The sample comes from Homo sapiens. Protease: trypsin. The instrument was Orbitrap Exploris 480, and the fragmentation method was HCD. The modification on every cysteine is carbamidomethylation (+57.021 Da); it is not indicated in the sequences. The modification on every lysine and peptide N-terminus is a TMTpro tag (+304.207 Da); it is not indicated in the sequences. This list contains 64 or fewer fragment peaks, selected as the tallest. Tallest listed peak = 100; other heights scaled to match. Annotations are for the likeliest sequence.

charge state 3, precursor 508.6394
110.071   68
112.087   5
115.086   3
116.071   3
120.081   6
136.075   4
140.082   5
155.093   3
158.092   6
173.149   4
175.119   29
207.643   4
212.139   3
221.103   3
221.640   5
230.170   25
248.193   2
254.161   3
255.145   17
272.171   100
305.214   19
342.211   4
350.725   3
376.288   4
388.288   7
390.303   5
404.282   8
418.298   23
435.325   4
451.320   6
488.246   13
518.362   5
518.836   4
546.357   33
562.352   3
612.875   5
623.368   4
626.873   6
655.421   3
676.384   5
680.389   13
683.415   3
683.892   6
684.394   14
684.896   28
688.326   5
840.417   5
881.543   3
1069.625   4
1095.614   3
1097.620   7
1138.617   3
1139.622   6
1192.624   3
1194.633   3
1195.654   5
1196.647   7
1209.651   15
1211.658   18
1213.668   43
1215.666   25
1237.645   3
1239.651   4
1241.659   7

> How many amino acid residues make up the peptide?
The peptide is 8 residues long.

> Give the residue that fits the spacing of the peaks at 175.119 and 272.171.
The observed gap, 97.052, agrees with the residue mass of proline (P), 97.053.

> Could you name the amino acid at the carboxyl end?
Residue: arginine (R).

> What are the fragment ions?
112.09 imm(R-NH3), 158.09 y1-NH3, 175.12 y1, 254.16 y2-H2O, 255.15 y2-NH3, 272.17 y2, 305.21 cleaved tag, 376.29 a1, 404.28 b1, 488.25 y4, 518.84 b4(2+), 562.35 b5(2+), 626.87 b6(2+), 688.33 y6

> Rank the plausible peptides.
VKAESEPR [99%]
Probable second peptide in the scan: LQHCGDGK, 3+, precursor 508.28. Ions: 451.32 y1, 546.36 b2, 623.37 y3, 680.39 y4, 683.42 b3, 840.42 y5